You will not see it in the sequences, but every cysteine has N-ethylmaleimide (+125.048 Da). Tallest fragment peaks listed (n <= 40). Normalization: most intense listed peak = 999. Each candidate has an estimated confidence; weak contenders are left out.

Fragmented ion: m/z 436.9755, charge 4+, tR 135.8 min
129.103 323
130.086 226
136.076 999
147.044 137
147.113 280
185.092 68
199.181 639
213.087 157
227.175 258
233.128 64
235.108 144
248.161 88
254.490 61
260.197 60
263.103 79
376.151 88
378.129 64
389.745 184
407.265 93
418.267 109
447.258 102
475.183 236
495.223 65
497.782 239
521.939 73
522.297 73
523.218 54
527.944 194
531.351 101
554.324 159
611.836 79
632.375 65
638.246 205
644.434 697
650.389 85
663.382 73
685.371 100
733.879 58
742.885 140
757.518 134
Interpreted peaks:
147.113	y1 +K
260.197	y2 +I
407.265	y3 +F
522.297	y4 +D
650.389	y5 +K
389.745	y6++ +K
447.258	y7++ +D
497.782	y8++ +T
554.324	y9++ +L
611.836	y10++ +D
685.371	y11++ +F
742.885	y12++ +D
527.944	y13+++ +P
376.151	b3 +YPD
523.218	b4 +F
638.246	b5 +D
129.103	y1-H2O
130.086	y1-NH3
632.375	y5-H2O
733.879	y12-H2O++
233.128	a2
495.223	a4
185.092	internal-PD-CO
213.087	internal-PD
235.108	internal-DF-CO
263.103	internal-DF
378.129	internal-DFD
475.183	internal-PDFD
136.076	imm. Y
What it could be:
#1 YPDFDLTDKKDFIK: 99%
Modified residues: none; Molecular formula: C82H121N17O25; Monoisotopic mass: 1743.8720 Da; Error: +0.5 ppm; Bond coverage: 13 of 13; Order taken from the database: none

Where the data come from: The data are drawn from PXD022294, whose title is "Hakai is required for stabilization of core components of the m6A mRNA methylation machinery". organism=Drosophila melanogaster. Conditions of this sample: strain: S2R+; material: cells; genotype: control knockdown (lacZ dsRNA). Protein cleavage by trypsin. Setup: Q Exactive Plus, HCD.